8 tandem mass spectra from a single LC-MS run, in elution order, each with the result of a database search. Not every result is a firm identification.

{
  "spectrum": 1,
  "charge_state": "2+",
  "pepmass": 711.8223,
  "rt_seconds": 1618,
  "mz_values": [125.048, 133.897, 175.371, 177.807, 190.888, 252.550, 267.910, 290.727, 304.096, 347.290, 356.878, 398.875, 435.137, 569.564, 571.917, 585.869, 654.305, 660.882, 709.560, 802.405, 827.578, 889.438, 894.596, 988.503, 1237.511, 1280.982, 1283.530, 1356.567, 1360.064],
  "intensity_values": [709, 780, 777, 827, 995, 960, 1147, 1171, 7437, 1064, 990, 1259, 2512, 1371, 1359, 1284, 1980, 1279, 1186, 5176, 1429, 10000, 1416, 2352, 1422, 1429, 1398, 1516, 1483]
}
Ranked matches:
- DGMMVSPDRETGK - high
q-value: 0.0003 | From protein: Ketoreductase domain-containing protein (THSYN_19515, A0A2K8UBJ6)
Peak assignments: 304.096 [b3]; 435.137 [b4]; 654.305 [y12^2]; 802.405 [y7]; 889.438 [y8]; 988.503 [y9]

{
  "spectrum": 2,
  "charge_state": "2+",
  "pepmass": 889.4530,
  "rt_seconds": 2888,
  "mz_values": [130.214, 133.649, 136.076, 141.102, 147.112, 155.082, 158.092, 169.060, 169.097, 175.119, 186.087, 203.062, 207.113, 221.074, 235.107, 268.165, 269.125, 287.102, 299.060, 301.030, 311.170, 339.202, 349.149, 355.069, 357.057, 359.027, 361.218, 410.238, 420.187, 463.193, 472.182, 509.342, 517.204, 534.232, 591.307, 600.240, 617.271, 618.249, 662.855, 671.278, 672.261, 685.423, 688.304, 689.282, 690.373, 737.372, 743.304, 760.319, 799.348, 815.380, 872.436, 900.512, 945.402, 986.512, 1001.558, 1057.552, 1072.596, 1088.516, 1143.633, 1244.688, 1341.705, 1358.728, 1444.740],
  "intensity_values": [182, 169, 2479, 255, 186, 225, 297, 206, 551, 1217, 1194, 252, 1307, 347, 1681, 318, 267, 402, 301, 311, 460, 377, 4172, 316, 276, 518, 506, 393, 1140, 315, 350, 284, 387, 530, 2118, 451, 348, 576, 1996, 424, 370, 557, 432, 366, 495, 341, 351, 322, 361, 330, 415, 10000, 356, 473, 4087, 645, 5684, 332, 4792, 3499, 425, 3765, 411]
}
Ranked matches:
- YANANTAATPLVTESVR - high
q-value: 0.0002 | From protein: Putrescine-binding periplasmic protein (THSYN_07855, A0A2K8UGL1)
Peak assignments: 136.076 [immonium Y]; 158.092 [y1-NH3]; 175.119 [y1]; 186.087 [int. AN]; 207.113 [a2]; 235.107 [b2]; 349.149 [b3]; 361.218 [y3]; 420.187 [b4]; 517.204 [b5-NH3]; 534.232 [b5]; 591.307 [y5]; 617.271 [b6-H2O]; 618.249 [b6-NH3]; 688.304 [b7-H2O]; 689.282 [b7-NH3]; 690.373 [y6]; 760.319 [b8-NH3]; 900.512 [y8]; 1001.558 [y9]; 1072.596 [y10]; 1143.633 [y11]; 1244.688 [y12]; 1341.705 [y13-NH3]; 1358.728 [y13]

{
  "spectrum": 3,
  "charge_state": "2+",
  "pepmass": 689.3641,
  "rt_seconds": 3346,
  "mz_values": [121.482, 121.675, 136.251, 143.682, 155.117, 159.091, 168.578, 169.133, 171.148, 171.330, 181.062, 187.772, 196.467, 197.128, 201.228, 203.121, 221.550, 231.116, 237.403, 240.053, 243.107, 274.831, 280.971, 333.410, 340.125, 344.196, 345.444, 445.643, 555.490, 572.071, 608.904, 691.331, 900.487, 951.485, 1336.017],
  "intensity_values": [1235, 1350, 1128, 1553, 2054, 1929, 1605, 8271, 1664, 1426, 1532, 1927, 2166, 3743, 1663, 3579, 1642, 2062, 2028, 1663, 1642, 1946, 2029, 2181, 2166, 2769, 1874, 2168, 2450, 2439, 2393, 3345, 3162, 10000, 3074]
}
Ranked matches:
- VMPVFIANTNSGK - high
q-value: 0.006 | From protein: Glycoside hydrolase family 5 domain-containing protein (THSYN_00710, A0A2K8U219)
Peak assignments: 203.121 [a2]; 231.116 [b2]; 344.196 [int. PVF]; 691.331 [y7]; 951.485 [y9]

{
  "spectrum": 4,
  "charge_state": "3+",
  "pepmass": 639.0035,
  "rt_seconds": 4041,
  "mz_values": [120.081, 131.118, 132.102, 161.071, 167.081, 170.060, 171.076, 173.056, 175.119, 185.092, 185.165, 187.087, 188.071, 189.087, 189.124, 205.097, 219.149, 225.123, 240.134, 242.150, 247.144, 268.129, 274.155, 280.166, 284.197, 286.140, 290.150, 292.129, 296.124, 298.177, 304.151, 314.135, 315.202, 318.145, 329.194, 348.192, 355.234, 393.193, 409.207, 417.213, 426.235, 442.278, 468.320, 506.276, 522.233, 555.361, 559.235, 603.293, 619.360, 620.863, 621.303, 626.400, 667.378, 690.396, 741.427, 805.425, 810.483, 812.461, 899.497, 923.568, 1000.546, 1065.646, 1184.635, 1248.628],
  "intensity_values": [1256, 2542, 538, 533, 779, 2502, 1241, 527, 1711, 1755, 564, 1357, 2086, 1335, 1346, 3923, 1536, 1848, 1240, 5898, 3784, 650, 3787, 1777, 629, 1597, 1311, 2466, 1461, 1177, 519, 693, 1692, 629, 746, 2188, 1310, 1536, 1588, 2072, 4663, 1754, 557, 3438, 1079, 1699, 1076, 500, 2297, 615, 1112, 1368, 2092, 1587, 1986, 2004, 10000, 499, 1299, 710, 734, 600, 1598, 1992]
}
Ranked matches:
- LQPSLQPSTSADALLAM(+15.99)R - very high
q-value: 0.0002 | From protein: Dihydroorotate dehydrogenase (THSYN_04345, A0A2K8U3V3)
Peak assignments: 175.119 [y1]; 225.123 [b2-NH3]; 242.150 [b2]; 268.129 [int. PST-H2O]; 280.166 [int. PSL-H2O]; 286.140 [int. PST]; 298.177 [int. PSL]; 329.194 [y3-CH4SO]; 393.193 [y3]; 409.207 [b4-NH3]; 426.235 [b4]; 442.278 [y4-CH4SO]; 506.276 [y4]; 555.361 [y5-CH4SO]; 559.235 [int. PSTSAD]; 619.360 [y5]; 626.400 [y6-CH4SO]; 667.378 [b6]; 690.396 [y6]; 741.427 [y7-CH4SO]; 805.425 [y7]; 812.461 [y8-CH4SO]; 899.497 [y9-CH4SO]; 1000.546 [y10-CH4SO]; 1184.635 [y12-CH4SO]; 1248.628 [y12]

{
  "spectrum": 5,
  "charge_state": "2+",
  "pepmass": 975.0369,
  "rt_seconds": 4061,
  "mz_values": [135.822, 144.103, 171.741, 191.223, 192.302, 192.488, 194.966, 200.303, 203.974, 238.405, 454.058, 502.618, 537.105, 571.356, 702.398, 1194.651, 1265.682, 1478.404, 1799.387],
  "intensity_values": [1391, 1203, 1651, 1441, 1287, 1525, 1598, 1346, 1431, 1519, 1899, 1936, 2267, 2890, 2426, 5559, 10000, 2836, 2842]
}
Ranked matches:
- TGVELAIAGHNAIMPTVVR - low
Peak assignments: 571.356 [y5]; 702.398 [y6]; 1194.651 [y11]; 1265.682 [y12]

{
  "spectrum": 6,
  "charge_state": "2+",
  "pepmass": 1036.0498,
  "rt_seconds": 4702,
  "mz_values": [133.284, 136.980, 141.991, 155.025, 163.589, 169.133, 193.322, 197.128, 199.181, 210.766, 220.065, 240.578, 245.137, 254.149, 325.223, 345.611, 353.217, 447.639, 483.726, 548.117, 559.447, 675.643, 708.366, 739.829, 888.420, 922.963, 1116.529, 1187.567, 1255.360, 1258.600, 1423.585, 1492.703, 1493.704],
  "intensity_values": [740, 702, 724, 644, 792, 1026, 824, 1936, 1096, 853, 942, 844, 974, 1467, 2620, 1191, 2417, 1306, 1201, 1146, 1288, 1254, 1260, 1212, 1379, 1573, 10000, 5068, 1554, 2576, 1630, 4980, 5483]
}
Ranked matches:
- LLPVGVSFAAPVASNASEEGR - high
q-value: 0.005 | From protein: OmpA-like domain-containing protein (THSYN_20660, A0A2K8UCG2)
Peak assignments: 169.133 [int. PV-CO]; 197.128 [int. PV]; 199.181 [a2]; 254.149 [int. PVG]; 353.217 [int. PVGV]; 922.963 [y19^2]; 1116.529 [y11]; 1187.567 [y12]; 1258.600 [y13]; 1492.703 [y15]; 1493.704 [y15 M+1]

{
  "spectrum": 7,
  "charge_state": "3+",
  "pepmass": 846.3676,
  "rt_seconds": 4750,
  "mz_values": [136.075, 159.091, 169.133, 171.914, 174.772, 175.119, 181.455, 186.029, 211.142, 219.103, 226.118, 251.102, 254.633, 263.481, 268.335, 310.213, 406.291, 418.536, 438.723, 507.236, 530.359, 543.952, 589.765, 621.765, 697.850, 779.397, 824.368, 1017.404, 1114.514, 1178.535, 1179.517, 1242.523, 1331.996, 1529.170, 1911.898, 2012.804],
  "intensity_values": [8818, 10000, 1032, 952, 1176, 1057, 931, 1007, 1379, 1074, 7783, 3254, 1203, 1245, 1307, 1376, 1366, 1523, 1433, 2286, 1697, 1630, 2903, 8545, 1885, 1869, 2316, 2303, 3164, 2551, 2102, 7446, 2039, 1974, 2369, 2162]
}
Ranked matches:
- DYWGTGGGPLAGYPQEYM(+15.99)AM(+15.99)ANR - low
Peak assignments: 136.075 [immonium Y]; 159.091 [immonium W]; 175.119 [y1]; 211.142 [int. PL]; 226.118 [int. PQ]; 251.102 [a2]; 507.236 [y4]; 589.765 [y10-CH4SO^2]; 621.765 [y10^2]; 824.368 [y7-CH4SO]; 1017.404 [y8]; 1114.514 [b12-H2O]; 1242.523 [y10]

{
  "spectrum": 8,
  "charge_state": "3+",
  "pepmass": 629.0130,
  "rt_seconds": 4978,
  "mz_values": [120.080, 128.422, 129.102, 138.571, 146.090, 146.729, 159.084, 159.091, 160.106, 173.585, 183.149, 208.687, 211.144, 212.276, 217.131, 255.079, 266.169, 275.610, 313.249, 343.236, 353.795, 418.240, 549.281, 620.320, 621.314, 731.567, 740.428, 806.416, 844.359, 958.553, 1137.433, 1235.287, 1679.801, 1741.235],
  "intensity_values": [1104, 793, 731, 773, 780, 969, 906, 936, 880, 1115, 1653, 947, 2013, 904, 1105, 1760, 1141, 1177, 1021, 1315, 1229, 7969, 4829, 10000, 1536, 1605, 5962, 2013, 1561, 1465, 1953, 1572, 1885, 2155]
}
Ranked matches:
- VSAIQAGLPIESVAMGVSR - high
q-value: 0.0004 | From protein: Acetyl-CoA acetyltransferase (THSYN_06770, A0A2K8U520)
Peak assignments: 183.149 [int. LP-CO]; 211.144 [int. LP]; 418.240 [y4]; 549.281 [y5]; 620.320 [y6]; 740.428 [b8]; 806.416 [y8]

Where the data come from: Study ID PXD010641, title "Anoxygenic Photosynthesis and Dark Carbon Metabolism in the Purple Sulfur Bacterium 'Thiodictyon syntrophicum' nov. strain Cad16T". Source species: Candidatus Thiodictyon syntrophicum str. Cad16. Purple sulfur bacterium str. Cad16T cultures were incubated in dialysis bags in the Lake Cadagno chemocline for three months. Samples were taken during day (light) and night (dark) to compare the proteome by label-free quantitative proteomics. Sample conditions: strain: Cad16T; genome: GCA_002813775.1; material: cells from in situ dialysis bag culture; medium: autotrophic Pfennig's medium II; setting: Lake Cadagno chemocline, in situ. The proteins were cleaved with trypsin. Acquisition details: instrument Q Exactive, fragmentation HCD.